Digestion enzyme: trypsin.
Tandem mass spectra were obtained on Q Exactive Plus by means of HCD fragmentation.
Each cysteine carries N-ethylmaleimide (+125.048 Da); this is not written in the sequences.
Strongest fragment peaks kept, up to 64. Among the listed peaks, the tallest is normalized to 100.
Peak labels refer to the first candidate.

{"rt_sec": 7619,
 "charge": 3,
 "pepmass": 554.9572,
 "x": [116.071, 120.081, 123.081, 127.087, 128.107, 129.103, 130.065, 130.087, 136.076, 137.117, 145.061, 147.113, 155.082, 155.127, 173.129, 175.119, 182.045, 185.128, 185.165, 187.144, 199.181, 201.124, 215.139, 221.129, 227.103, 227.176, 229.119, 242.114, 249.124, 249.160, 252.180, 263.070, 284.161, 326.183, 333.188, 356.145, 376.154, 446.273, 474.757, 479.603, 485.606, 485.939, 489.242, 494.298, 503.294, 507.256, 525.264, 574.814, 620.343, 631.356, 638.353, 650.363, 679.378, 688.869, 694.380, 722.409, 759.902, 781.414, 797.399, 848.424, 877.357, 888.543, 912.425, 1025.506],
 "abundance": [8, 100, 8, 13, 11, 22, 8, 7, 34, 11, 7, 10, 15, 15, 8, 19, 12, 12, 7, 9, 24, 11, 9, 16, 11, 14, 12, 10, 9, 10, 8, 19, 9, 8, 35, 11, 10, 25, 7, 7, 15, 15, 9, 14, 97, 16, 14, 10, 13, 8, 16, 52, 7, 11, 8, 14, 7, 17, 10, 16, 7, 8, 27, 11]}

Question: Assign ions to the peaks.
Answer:
- imm. F, 120.08
- internal-GP-CO, 127.09
- b2, 145.06
- internal-GP, 155.08
- internal-IS-CO, 173.13
- y1, 175.12
- internal-LI-CO, 199.18
- internal-IS, 201.12
- internal-LI, 227.18
- internal-ID, 229.12
- b3, 242.11
- internal-DM(ox), 263.07
- internal-PSV, 284.16
- y3, 333.19
- internal-IDM(ox), 376.15
- y4, 446.27
- internal-LIDM(ox), 489.24
- internal-PPSVL, 494.30
- y5, 503.29
- b6-H2O, 507.26
- b6, 525.26
- b7-H2O, 620.34
- b7, 638.35
- y6, 650.36
- y14(2+), 759.90
- y7, 797.40
- y8-CH4SO, 848.42
- y8, 912.43
- y9, 1025.51

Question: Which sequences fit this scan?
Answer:
1. SGPPSVLIDM(ox)FGISAR - almost certain

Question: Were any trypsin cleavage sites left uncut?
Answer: None were missed.

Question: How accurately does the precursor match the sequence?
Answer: Since the calculated m/z is 554.9555, the error works out to +3.1 ppm.